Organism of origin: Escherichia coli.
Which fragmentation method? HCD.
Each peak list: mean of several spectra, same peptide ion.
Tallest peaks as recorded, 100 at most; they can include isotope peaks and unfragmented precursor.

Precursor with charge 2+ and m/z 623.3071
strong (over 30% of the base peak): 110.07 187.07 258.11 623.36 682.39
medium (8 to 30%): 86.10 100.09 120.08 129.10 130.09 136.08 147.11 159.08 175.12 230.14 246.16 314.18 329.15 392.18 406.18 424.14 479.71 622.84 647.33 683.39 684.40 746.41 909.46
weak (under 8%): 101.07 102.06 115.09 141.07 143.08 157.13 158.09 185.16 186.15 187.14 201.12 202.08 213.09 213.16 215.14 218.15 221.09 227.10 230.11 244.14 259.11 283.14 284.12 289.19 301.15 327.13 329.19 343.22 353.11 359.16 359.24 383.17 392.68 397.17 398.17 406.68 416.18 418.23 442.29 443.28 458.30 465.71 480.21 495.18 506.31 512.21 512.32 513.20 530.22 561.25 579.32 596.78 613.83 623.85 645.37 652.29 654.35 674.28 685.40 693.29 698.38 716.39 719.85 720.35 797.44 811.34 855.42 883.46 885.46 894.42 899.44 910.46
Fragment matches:
86.10 → imm. L/I
102.06 → imm. E
158.09 → y1-NH3
159.08 → a2
175.12 → y1
187.07 → b2
230.11 → a3
246.16 → y2
258.11 → b3
259.11 → b3 M+1
301.15 → a4
329.15 → b4
359.16 → int(EAAS)
359.24 → y3
398.17 → b5-H2O
416.18 → b5
512.21 → b6-H2O
513.20 → b6-NH3
530.22 → b6
698.38 → y6-H2O
716.39 → y6
Possible sequences: {"GEAASNPEV[Dioxidation]IAR": "99%"}
Mods: dioxidation on V9 | Elemental formula: C50H84N16O21 | Bond coverage: 8 of 11 | Taxon: Escherichia coli